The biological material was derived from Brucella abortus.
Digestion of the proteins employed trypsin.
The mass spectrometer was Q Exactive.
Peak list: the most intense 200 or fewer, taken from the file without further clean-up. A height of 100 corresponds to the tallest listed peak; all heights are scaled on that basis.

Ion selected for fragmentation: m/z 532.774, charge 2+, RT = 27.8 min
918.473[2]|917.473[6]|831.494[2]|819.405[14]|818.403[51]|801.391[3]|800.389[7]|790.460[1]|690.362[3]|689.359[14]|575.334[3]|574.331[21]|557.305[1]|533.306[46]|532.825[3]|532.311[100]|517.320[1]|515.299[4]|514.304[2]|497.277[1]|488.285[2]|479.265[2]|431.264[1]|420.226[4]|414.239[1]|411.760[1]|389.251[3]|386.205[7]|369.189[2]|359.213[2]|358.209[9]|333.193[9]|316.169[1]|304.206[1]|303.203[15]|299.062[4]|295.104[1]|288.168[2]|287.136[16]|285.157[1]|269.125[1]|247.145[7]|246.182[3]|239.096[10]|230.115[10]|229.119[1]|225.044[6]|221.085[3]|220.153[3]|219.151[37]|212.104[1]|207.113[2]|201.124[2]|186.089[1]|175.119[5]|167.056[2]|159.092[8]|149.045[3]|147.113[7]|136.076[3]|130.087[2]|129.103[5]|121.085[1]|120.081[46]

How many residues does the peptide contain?
Number of residues: 9.

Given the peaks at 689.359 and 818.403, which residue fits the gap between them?
Observed 129.044, residue mass 129.043, matched to glutamate (E).

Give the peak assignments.
- y1, 175.119
- y3, 389.251
- y5, 574.331
- y6, 689.359
- y7, 818.403
- y8, 917.473
- b2, 247.145
- y5-NH3, 557.305
- y7-H2O, 800.389
- a2, 219.151
- int(GQ), 186.089
- int(VE-CO), 201.124
- int(QT-H2O), 212.104
- int(VE), 229.119
- int(QT), 230.115
- int(GQT-H2O), 269.125
- int(GQT), 287.136
- F immonium, 120.081
- F immonium 13C, 121.085
- a2 13C, 220.153
- y5 13C, 575.334
- y6 13C, 690.362
- y7-H2O 13C, 801.391
- y7 13C, 819.405
- y8 13C, 918.473

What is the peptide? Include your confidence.
1. FVEDGQTIR, probability 0.99

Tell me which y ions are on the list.
y1, y3, y5, y6, y7 and y8.